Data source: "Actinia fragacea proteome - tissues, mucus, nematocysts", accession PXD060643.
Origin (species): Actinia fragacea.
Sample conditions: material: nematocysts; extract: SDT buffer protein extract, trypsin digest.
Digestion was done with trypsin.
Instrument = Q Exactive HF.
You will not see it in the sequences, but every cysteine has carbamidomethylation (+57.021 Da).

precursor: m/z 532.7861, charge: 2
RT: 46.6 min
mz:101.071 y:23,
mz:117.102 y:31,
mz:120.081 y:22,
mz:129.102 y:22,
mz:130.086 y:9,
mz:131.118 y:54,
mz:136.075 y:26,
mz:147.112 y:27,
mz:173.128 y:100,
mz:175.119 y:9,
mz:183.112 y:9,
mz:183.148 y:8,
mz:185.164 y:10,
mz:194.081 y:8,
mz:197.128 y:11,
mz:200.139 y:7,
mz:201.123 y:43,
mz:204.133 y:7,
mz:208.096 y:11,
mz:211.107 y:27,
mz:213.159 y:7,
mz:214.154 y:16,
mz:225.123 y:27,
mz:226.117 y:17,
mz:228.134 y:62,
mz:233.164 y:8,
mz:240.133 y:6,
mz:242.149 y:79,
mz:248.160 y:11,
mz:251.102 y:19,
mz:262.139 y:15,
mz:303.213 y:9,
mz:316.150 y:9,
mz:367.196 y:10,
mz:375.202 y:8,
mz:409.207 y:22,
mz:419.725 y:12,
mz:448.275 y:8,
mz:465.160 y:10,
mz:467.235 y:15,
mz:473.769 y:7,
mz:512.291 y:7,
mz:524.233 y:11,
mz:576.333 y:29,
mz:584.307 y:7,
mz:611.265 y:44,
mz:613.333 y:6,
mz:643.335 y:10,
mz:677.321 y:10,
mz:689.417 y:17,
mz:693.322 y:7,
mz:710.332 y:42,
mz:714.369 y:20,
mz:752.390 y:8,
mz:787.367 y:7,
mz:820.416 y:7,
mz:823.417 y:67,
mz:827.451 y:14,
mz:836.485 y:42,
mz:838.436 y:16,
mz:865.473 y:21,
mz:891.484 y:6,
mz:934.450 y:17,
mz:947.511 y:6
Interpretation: LQIVSDFDK
Probability: 99%
Modifications: none
Monoisotopic mass: 1063.5550 Da
From protein: 5'-nucleotidase (LOC116302708, A0A6P8IMA7)
Measured neutral mass: 1063.558 Da
Stretches of unproven order: L1-Q2
Fragment annotation: 147.112 y1, 262.139 y2, 409.207 y3, 524.233 y4, 611.265 y5, 710.332 y6, 823.417 y7, 242.149 b2, 129.102 y1-H2O, 130.086 y1-NH3, 934.450 y8-NH3, 467.235 y8-H2O++, 225.123 b2-NH3, 214.154 a2, 465.160 internal-SDFD, 101.071 imm Q, 120.081 imm F